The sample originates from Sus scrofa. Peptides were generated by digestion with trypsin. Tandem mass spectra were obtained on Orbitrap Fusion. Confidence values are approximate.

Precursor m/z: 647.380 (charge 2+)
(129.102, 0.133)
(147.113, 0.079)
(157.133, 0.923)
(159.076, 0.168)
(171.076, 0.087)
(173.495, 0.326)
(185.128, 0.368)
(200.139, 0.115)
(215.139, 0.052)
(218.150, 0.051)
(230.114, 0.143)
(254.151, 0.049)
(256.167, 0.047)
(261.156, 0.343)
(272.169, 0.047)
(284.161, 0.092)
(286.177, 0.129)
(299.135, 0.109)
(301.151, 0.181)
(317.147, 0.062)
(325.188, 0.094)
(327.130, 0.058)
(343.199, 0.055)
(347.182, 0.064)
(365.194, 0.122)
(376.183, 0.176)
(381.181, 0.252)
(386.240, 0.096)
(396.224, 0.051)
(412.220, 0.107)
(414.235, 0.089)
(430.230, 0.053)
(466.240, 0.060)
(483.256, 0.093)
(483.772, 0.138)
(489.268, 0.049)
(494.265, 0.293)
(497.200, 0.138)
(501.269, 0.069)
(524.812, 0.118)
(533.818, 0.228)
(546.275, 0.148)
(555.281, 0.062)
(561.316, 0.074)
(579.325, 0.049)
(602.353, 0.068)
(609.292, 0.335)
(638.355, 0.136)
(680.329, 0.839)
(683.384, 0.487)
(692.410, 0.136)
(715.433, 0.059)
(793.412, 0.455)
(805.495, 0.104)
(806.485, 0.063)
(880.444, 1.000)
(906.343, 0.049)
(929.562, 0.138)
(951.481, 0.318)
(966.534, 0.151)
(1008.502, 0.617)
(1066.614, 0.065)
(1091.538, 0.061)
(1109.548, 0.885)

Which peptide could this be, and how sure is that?
NLHTLILIN(deam)NK
Probability: 85%
Also possible: NLHTLILINN(deam)K (15%)

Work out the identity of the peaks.
129.102 → y1-H2O
147.113 → y1
200.139 → a2
261.156 → y2
347.182 → b3-H2O
365.194 → b3
376.183 → y3
466.240 → b4
489.268 → y4
524.812 → y9-H2O++
533.818 → y9++
561.316 → b5-H2O
579.325 → b5
602.353 → y5
692.410 → b6
715.433 → y6
805.495 → b7
929.562 → y8

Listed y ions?
y1, y2, y3, y4, y5, y6, y8 and y9.

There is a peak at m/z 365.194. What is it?
The annotation at m/z 365.194 is b3, which stands for the first 3 residues (NLH), charge 1+.